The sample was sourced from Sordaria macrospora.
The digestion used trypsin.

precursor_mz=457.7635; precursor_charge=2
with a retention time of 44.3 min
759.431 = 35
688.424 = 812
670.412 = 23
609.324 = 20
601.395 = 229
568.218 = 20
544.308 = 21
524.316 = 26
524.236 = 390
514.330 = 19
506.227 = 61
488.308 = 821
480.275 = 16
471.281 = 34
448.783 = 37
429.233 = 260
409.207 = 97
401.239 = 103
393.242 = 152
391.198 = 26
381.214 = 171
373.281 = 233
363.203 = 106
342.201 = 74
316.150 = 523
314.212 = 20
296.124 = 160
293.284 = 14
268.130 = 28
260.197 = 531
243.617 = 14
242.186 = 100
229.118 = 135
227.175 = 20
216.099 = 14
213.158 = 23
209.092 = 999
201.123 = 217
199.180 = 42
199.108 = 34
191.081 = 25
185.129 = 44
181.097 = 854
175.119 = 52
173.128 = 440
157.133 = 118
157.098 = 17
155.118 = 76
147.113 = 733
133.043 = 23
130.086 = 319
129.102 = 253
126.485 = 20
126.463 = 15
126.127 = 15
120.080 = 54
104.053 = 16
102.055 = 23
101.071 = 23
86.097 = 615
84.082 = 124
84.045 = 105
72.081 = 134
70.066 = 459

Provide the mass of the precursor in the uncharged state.
913.512 Da. Working: subtract the proton mass 1.00728 from the m/z, then multiply by 2.

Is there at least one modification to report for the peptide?
No modification to report.

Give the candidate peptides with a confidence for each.
EPSLDIIK
Assignment confidence: 99%

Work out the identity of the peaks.
209.092 b2-H2O, 488.308 y4, 688.424 y6, 147.113 y1, 86.097 L/I immonium, 260.197 y2, 316.150 internal-SLD, 70.066 P immonium, 173.128 internal-SL-CO, 524.236 b5-H2O, 130.086 y1-NH3, 429.233 internal-SLDI, 129.102 y1-H2O, 373.281 y3, 601.395 y5, 201.123 internal-SL, 296.124 b3-H2O, 393.242 y7++, 229.118 internal-LD, 84.082 K-NH3 immonium, 84.045 E-H2O immonium, 242.186 y2-H2O, 409.207 b4-H2O, 342.201 internal-LDI, 199.180 internal-II-CO, 199.108 a2, 471.281 y4-NH3, 102.055 a1, 670.412 y6-H2O, 227.175 internal-II

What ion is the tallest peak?
It is b2-H2O at m/z 209.092: the first 2 residues (EP), charge 1+ after loss of water.